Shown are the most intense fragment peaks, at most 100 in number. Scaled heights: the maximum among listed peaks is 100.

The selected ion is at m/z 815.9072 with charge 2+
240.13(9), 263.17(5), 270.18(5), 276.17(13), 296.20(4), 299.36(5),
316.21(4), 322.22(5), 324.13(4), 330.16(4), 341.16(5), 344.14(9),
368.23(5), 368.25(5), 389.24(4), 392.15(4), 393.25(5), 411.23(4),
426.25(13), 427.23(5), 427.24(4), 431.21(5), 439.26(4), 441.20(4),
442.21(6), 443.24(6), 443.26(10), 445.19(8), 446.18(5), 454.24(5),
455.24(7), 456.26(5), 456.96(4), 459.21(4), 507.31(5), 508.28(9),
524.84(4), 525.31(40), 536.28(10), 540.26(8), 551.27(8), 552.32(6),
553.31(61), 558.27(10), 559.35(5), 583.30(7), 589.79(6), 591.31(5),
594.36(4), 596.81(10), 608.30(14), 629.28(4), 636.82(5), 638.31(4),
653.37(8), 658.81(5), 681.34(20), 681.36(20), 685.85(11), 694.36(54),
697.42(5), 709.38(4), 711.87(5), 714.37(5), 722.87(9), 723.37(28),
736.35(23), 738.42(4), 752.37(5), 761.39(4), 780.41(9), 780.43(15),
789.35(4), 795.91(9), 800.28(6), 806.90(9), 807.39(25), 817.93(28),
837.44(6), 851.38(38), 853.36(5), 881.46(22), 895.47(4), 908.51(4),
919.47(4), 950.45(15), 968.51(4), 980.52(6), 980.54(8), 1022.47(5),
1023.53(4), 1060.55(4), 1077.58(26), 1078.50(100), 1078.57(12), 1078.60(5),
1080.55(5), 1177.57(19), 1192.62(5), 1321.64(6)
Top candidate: WGPLVGAVDQGTSSTR
Match confidence: 99%
Alternative assignments: n/a
Modifications: none | Elemental formula: C70H111N21O24 | Monoisotopic mass: 1629.8111 Da | Error: -6.9 ppm | Matched intensity: 51% | Backbone bonds with an ion: 11 of 15 | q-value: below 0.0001 | Measured neutral mass: 1629.800 Da | Specificity: one end was not made by the enzyme | Residues the ladder does not order: G6-A7, T12-S14, T15-R16
Identified fragments: 270.18 (int(LVG)), 276.17 (y2), 341.16 (b3), 426.25 (a4), 454.24 (b4), 525.31 (a5), 551.27 (y5), 553.31 (b5), 608.30 (y6), 636.82 (y13-H2O++), 653.37 (a7), 681.36 (b7), 685.85 (y14-NH3++), 694.36 (y14++), 722.87 (y15++), 736.35 (y7), 780.43 (b8), 806.90 (p-H2O++), 807.39 (p-NH3++), 851.38 (y8), 895.47 (b9), 950.45 (y9), 1023.53 (b10), 1078.50 (y11), 1080.55 (b11), 1177.57 (y12)

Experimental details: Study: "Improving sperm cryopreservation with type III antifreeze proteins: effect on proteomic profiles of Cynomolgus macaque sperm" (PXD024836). Conditions of this sample: organism: Macaca fascicularis; material: sperm. The peptides come from proteins digested with trypsin. What were the spectra measured on? timsTOF Pro.